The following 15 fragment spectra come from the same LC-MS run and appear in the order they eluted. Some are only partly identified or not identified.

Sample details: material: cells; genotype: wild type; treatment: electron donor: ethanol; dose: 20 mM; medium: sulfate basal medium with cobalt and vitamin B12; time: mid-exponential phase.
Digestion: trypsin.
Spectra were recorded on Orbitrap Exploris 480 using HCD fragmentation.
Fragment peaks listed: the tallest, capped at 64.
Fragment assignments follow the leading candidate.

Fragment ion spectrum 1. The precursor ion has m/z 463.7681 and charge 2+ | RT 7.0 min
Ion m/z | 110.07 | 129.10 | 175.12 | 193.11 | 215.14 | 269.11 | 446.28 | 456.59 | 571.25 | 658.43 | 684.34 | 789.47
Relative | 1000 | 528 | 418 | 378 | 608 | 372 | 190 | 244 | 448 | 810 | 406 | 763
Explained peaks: 175.12 [y1] | 658.43 [y5] | 789.47 [y6] | 269.11 [b2] | 110.07 [imm(H)]
Proposed sequence: HMIEKLR
Probability: 70%

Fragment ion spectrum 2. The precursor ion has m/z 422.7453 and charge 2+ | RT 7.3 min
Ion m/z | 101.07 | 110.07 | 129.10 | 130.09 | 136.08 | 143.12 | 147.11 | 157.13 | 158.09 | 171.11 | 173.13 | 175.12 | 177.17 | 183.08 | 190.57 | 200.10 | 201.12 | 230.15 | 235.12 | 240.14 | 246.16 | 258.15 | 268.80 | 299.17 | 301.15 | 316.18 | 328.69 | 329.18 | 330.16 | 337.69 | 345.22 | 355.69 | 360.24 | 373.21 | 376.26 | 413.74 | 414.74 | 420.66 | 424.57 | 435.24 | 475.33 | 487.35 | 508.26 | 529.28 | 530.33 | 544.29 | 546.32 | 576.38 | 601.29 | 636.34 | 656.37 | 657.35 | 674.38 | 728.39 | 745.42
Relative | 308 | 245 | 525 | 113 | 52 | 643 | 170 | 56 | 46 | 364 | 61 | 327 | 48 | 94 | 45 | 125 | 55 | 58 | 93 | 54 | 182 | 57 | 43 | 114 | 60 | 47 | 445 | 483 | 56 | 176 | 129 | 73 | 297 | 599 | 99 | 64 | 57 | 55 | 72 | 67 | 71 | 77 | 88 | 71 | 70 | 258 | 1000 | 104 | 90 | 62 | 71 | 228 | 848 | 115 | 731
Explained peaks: 175.12 [y1] | 360.24 [y3] | 546.32 [y4] | 674.38 [y5] | 337.69 [y5^2+] | 745.42 [y6] | 373.21 [y6^2+] | 171.11 [b2] | 299.17 [b3] | 158.09 [y1-17] | 657.35 [y5-17] | 329.18 [y5-17^2+] | 728.39 [y6-17] | 143.12 [a2] | 413.74 [precursor-18^2+] | 200.10 [int AQ] | 101.07 [imm(Q)]
Proposed sequence: VAQWGKR
Probability: 90%
Chemical formula: C38H61N13O9
Matched intensity: 61%
Cleavages seen: 5 of 6
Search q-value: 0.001
Order taken from the database: G5-K6

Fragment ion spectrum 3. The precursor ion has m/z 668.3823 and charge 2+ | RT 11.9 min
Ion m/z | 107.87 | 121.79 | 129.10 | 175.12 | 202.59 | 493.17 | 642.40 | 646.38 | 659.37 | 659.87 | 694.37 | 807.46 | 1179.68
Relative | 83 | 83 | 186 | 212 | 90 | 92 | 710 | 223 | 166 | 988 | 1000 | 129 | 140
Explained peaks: 175.12 [y1] | 642.40 [y6] | 694.37 [b6] | 807.46 [b7] | 659.37 [precursor-18^2+] | 659.87 [precursor-17^2+]
Proposed sequence: RAITHDLPGVTR
Probability: 85%
Chemical formula: C57H98N20O17
Matched intensity: 78%
Cleavages seen: 3 of 11
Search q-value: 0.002
Order taken from the database: R1-D6, P8-T11

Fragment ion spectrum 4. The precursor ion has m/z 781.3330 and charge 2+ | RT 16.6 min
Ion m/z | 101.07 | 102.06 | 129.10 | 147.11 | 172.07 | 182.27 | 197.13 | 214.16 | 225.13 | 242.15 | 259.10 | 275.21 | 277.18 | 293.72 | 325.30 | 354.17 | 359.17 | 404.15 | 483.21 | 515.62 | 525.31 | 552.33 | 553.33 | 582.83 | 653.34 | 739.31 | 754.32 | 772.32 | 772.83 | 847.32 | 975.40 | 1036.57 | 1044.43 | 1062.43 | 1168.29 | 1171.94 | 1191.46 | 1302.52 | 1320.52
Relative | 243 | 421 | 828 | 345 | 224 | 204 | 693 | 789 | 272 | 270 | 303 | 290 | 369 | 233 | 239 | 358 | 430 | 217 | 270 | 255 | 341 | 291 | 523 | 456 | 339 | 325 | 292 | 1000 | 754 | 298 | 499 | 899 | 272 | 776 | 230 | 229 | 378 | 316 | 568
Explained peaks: no assignments
Proposed sequence: no confident match

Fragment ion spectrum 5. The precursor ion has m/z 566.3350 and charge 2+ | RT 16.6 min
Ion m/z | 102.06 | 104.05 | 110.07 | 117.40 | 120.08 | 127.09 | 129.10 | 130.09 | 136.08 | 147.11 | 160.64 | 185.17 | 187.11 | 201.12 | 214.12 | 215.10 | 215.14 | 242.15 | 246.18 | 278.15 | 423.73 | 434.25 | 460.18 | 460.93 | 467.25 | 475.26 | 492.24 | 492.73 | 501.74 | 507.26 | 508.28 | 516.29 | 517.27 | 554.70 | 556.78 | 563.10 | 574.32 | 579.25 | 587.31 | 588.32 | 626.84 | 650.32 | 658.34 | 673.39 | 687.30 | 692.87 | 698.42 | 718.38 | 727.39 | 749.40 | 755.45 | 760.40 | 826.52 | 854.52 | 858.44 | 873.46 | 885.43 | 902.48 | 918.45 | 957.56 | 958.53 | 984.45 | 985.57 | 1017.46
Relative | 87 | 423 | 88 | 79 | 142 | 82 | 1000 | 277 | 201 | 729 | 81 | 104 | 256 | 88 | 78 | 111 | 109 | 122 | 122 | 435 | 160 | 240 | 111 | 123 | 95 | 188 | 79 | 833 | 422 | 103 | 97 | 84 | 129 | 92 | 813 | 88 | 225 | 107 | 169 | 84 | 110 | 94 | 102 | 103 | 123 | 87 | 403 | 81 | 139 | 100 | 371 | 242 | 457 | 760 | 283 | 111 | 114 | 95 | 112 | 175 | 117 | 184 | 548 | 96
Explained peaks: 147.11 [y1] | 278.15 [y2] | 434.25 [y4] | 650.32 [y6] | 698.42 [b6] | 755.45 [b7] | 854.52 [b8] | 985.57 [b9] | 129.10 [y1-18] | 130.09 [y1-17] | 902.48 [y8-17] | 185.17 [a2] | 826.52 [a8] | 957.56 [a9] | 104.05 [imm(M)]
Proposed sequence: IVRITDGVMK
Probability: 80%

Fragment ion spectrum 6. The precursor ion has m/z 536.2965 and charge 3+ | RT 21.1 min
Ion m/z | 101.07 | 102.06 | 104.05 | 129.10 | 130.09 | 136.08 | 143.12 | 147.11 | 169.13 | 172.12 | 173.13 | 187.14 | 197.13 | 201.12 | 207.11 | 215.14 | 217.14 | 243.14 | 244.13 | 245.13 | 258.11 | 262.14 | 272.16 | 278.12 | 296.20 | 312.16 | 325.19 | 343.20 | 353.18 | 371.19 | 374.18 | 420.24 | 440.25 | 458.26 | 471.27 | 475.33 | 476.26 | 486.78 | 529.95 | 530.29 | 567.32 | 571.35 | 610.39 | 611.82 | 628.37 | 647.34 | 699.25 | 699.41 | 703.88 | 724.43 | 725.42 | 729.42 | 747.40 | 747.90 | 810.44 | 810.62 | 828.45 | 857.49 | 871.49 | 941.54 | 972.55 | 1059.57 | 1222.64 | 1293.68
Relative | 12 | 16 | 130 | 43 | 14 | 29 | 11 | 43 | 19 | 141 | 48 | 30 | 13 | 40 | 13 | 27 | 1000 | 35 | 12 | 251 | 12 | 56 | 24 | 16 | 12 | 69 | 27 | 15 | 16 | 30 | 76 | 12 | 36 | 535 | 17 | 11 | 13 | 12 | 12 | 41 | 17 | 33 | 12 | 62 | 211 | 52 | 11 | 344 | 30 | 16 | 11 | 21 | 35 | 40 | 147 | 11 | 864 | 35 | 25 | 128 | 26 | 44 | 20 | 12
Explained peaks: 147.11 [y1] | 747.40 [y14^2+] | 343.20 [b4] | 567.32 [b11^2+] | 129.10 [y1-18] | 130.09 [y1-17] | 201.12 [y2-17] | 325.19 [b4-18] | 530.29 [precursor-18^3+] | 101.07 [imm(Q)] | 104.05 [imm(M)] | 747.90 [y14^2+ isotope]
Proposed sequence: IAASMAFKKGQQQAK
Probability: 30%
Apparently also in the isolation window: MIEAGLPVDK, charge 2, m/z 536.79; its peaks: 245.13 [b2] | 262.14 [y2] | 374.18 [b3] | 458.26 [y4] | 571.35 [y5] | 628.37 [y6] | 699.41 [y7] | 828.45 [y8] | 941.54 [y9]

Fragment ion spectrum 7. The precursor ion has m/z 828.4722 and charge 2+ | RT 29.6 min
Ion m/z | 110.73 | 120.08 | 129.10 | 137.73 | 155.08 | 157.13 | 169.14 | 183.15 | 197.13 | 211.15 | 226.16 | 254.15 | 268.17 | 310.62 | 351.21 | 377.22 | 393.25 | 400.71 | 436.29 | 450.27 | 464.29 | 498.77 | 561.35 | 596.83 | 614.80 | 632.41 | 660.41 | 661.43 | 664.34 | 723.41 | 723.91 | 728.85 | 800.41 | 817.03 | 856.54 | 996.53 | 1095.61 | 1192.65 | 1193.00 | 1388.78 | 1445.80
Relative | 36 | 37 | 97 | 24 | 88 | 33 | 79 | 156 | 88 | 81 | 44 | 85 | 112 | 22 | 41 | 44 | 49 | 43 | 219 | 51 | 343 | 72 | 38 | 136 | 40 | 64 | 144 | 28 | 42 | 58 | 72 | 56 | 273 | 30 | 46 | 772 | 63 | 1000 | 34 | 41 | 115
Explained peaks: 1388.78 [y12] | 155.08 [b2] | 268.17 [b3] | 1095.61 [b10] | 120.08 [imm(F)]
Proposed sequence: GPLFPNRQGKAITTR
Probability: 35%

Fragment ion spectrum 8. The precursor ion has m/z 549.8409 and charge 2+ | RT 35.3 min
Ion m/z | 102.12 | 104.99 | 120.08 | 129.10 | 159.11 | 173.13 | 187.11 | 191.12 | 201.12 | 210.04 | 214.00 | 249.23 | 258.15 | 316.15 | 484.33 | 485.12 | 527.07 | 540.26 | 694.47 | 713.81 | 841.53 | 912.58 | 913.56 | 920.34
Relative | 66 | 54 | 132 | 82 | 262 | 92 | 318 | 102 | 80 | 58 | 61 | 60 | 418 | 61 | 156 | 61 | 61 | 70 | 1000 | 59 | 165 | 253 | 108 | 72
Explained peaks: no assignments
Proposed sequence: no peptide assigned

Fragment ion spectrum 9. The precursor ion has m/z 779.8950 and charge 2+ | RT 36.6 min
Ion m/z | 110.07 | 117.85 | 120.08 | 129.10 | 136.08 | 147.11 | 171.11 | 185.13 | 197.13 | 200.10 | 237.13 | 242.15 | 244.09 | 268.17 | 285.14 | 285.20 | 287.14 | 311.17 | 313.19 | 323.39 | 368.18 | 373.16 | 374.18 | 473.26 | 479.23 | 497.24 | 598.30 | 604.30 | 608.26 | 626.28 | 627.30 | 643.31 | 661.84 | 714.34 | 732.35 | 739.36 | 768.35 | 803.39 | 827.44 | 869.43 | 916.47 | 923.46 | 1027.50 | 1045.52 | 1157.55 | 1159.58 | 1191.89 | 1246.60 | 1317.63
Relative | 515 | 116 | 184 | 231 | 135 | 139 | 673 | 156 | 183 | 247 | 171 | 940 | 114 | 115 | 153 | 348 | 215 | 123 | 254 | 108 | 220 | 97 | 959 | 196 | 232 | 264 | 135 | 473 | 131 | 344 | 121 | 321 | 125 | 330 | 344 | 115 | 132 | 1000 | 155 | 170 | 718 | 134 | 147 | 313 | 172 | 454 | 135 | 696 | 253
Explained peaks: 643.31 [y7] | 714.34 [y8] | 1159.58 [y12] | 200.10 [b3] | 916.47 [b10] | 497.24 [y5-18] | 626.28 [y7-17] | 923.46 [y10-18] | 1027.50 [b12-17] | 120.08 [imm(F)]
Proposed sequence: AGAAEAFARAGAADPGR
Probability: 30%

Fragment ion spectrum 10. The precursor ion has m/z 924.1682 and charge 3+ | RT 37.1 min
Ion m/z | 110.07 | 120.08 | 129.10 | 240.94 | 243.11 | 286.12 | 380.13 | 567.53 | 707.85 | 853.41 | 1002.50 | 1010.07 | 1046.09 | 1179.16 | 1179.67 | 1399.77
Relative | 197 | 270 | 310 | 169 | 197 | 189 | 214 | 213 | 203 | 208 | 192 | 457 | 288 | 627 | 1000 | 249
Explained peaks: 1399.77 [y12] | 1010.07 [y19^2+] | 1179.16 [y23^2+] | 286.12 [b3] | 110.07 [imm(H)]
Proposed sequence: GNNQPVAAGGVVGIHNGIIVNVDTLWR
Probability: 60%

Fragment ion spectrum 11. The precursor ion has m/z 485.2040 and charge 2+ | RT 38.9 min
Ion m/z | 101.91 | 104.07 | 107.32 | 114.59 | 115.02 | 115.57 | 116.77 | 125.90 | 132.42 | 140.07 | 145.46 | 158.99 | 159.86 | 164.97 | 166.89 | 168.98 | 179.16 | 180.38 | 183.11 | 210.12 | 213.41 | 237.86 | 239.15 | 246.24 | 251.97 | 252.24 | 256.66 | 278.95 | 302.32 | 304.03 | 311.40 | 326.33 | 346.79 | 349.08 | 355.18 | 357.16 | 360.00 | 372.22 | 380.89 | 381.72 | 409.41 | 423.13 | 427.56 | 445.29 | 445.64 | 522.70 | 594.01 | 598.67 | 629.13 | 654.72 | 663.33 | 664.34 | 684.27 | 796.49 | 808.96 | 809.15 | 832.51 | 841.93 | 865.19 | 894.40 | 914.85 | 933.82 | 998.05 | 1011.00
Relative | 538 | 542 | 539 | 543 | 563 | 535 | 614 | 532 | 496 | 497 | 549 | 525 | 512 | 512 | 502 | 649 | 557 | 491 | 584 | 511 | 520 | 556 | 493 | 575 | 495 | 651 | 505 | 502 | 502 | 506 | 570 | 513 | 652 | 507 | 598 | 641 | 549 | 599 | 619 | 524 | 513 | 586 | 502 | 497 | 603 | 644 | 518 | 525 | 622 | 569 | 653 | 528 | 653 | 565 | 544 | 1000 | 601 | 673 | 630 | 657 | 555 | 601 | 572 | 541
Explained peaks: no assignments
Proposed sequence: none found

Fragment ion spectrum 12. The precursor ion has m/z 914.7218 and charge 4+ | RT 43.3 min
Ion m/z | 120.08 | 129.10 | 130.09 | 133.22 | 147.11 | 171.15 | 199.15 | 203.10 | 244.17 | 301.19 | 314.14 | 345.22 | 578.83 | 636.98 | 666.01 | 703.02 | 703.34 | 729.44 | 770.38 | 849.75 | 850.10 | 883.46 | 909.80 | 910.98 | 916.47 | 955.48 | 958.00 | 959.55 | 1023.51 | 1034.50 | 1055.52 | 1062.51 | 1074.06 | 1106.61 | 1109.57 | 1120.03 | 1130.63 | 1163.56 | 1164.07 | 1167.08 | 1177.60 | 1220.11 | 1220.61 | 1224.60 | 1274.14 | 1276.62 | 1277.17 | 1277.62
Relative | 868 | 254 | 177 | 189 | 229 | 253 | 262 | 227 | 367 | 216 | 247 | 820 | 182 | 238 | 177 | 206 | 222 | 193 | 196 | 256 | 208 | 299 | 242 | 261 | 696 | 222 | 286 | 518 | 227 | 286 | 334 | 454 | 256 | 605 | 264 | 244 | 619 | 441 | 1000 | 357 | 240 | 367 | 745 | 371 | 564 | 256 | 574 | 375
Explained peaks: no assignments
Proposed sequence: not identified

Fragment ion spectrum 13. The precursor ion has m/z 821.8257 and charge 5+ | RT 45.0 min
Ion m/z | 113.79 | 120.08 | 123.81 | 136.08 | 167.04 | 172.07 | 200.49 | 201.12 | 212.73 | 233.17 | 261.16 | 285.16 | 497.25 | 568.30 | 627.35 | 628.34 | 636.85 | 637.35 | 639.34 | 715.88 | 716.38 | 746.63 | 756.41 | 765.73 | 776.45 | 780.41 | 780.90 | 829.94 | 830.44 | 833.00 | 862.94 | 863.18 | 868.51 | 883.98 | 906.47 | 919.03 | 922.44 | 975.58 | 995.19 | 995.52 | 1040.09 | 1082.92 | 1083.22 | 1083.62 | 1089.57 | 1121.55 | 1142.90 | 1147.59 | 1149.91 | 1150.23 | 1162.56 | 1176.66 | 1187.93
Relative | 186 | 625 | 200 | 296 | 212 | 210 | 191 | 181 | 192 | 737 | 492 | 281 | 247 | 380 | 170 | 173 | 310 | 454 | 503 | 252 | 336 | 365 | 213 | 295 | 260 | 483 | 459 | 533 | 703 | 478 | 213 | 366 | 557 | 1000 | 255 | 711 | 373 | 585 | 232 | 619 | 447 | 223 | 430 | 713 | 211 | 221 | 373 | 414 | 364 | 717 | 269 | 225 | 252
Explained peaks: 497.25 [y4] | 568.30 [y5] | 639.34 [y6] | 883.98 [y16^2+] | 627.35 [y17^3+] | 1147.59 [y21^2+] | 995.19 [y28^3+] | 1149.91 [y32^3+] | 261.16 [b2] | 906.47 [b17^2+] | 233.17 [a2] | 285.16 [int LGN] | 716.38 [int PLDRYA] | 120.08 [imm(F)] | 136.08 [imm(Y)] | 995.52 [y28^3+ isotope]
Proposed sequence: FILGNLSDFDPAVHDVAPADMLPLDRYALEAVAAGHQR
Probability: 60%

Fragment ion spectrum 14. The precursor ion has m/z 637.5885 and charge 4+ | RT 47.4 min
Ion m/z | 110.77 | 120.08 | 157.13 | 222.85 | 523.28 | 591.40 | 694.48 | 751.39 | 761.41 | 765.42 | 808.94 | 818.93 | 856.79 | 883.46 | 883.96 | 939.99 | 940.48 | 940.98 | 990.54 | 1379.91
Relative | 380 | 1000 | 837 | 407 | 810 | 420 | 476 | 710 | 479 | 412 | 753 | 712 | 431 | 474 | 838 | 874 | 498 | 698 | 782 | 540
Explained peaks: 523.28 [y4] | 751.39 [y6] | 761.41 [y12^2+] | 818.93 [y13^2+] | 939.99 [y15^2+] | 765.42 [b8-17] | 157.13 [a2]
Proposed sequence: LAAGEQVLEDAMRLWLLDNPHR
Probability: 60%

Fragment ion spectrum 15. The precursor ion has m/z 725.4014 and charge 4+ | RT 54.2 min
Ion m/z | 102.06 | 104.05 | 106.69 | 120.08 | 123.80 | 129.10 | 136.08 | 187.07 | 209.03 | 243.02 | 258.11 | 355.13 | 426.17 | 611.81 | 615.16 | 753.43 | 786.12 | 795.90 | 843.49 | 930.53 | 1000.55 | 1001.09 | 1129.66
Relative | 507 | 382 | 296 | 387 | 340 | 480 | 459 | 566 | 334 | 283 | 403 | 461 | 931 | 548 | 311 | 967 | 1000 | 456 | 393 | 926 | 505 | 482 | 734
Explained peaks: 843.49 [y7] | 930.53 [y8] | 1000.55 [y18^2+] | 786.12 [y22^3+] | 187.07 [b2] | 355.13 [b4-18] | 426.17 [b5-18] | 102.06 [a1] | 104.05 [imm(M)]
Proposed sequence: EGGEAVVSAVAAMKNIAEKISIIEEIAR
Probability: 60%